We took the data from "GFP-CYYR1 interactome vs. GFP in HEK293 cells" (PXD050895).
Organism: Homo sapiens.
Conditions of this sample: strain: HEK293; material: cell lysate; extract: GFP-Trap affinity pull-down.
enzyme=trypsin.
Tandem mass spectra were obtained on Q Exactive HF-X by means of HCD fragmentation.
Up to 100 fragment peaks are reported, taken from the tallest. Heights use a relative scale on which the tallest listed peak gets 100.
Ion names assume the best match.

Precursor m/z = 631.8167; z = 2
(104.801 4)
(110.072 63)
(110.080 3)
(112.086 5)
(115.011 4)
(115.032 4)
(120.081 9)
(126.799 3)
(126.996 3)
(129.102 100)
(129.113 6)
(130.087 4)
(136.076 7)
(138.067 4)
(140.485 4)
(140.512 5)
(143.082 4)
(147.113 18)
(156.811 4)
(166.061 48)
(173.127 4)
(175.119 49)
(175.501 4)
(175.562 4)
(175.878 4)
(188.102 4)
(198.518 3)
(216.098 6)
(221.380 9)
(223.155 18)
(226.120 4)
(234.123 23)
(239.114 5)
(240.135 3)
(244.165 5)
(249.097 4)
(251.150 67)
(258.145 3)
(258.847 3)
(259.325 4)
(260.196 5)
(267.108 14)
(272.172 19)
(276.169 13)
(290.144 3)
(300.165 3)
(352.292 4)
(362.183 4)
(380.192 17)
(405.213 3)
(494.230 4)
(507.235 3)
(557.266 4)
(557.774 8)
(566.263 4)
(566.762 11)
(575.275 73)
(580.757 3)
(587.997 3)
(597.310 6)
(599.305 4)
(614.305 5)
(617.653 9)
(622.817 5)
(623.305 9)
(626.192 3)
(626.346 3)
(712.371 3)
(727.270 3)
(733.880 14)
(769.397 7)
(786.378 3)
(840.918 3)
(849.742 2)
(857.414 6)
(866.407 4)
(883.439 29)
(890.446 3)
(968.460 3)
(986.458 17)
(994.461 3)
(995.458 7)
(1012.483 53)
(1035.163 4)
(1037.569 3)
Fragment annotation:
mz,ion
110.072,imm. H
112.086,imm. R-NH3
120.081,imm. F
129.113,imm. R
175.119,y1
223.155,a2
239.114,internal HE-CO
249.097,internal HE-H2O
251.150,b2
267.108,internal HE
276.169,internal FK
290.144,y2
362.183,b3-H2O
380.192,b3
494.230,b4
566.263,y9-H2O++
566.762,y9-NH3++
575.275,y9++
622.817,p-H2O++
623.305,p-NH3++
712.371,y5
769.397,y6
866.407,y7-NH3
883.439,y7
995.458,y8-NH3
1012.483,y8
Hits:
1. IHENGFFKDR	99%
Elemental formula: C57H83N17O16; Monoisotopic mass: 1261.6204 Da; Precursor mass error: -1.2 ppm; Intensity explained: 52%; Bonds covered: 7 of 9; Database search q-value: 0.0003; Measured neutral mass: 1261.619 Da